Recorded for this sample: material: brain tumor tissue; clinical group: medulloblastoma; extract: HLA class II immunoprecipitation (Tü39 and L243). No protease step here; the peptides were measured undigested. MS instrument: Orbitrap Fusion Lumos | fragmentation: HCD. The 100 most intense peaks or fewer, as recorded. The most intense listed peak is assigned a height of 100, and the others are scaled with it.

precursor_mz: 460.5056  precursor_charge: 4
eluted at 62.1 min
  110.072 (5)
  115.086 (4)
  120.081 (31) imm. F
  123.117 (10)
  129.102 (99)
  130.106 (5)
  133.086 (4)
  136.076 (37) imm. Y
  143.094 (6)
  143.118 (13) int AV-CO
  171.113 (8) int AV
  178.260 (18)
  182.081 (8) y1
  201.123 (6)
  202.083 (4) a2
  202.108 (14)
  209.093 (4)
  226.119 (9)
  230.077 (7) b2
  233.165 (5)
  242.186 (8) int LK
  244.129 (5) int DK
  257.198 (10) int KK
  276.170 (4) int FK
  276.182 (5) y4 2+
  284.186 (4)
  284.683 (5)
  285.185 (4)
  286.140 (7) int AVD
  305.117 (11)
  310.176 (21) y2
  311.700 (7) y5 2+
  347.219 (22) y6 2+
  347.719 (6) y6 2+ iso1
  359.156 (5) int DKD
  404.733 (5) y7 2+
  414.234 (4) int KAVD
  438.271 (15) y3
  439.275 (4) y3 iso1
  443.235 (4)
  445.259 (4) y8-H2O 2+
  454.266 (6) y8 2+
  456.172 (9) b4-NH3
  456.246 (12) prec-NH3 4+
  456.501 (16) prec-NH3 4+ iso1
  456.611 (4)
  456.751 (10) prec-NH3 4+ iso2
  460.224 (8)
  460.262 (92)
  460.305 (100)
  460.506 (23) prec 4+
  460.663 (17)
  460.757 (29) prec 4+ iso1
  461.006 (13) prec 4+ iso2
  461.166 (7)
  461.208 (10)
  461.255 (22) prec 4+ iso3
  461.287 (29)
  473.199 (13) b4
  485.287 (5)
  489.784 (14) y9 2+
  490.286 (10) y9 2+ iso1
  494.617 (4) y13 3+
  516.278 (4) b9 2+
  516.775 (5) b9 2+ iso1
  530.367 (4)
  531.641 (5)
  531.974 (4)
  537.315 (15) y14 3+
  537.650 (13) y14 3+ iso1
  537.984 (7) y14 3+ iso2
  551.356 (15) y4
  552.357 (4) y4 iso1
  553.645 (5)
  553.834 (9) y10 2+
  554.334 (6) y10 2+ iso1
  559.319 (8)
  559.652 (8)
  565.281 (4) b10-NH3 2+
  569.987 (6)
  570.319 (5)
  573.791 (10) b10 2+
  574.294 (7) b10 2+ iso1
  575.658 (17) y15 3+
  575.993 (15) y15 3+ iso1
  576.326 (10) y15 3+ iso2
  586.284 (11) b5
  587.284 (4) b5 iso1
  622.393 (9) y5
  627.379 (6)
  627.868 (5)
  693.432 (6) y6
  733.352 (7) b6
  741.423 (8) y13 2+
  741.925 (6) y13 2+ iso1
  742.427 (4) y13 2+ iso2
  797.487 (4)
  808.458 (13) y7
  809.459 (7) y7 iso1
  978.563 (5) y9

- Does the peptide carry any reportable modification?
  No.

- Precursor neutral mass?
  The expression (m/z − 1.00728) × 4 evaluates to 1837.993 Da.

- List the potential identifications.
  NDKDLFKAVDAALKKY
Match confidence: 99%

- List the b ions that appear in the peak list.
  b2, b4, b5, b6, b9 and b10.

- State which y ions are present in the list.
  y1, y2, y3, y4, y5, y6, y7, y8, y9, y10, y13, y14 and y15.

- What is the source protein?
  Kininogen-1 (KNG1, P01042), residues 29 to 44.

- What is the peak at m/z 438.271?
  Peak m/z 438.271 -> y3: the last 3 residues (KKY), charge 1+.